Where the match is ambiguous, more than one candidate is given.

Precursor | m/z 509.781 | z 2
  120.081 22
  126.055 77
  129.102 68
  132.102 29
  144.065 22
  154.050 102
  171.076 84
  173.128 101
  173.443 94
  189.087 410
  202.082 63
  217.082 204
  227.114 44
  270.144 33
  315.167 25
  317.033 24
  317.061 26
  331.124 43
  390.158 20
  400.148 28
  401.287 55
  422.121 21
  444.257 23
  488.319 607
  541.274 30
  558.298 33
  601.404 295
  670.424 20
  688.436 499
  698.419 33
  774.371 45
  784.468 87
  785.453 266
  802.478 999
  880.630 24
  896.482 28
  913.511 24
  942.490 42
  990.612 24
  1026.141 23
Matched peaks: 132.102 y1 +L | 401.287 y3 +RL | 488.319 y4 +S | 601.404 y5 +I | 688.436 y6 +S | 802.478 y7 +N | 217.082 b2 +SE | 331.124 b3 +N | 774.371 b7 | 670.424 y6-H2O | 784.468 y7-H2O | 785.453 y7-NH3 | 913.511 y8-H2O | 400.148 b4-H2O | 189.087 a2 | 202.082 NS internal | 315.167 NSI internal | 444.257 SISR internal
Candidate sequences:
1. SENSISRLL (0.99)
PTMs: none; Formula: C42H75N13O16; Intensity explained: 79%; Source protein: CAP-Gly domain-containing linker protein 3 (CLIP3, Q96DZ5); Position in protein: 524-532; Species: Homo sapiens

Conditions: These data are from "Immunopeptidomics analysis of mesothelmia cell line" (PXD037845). The sample originates from Homo sapiens. The samples were not digested with a protease. The mass spectrometer was Orbitrap Fusion.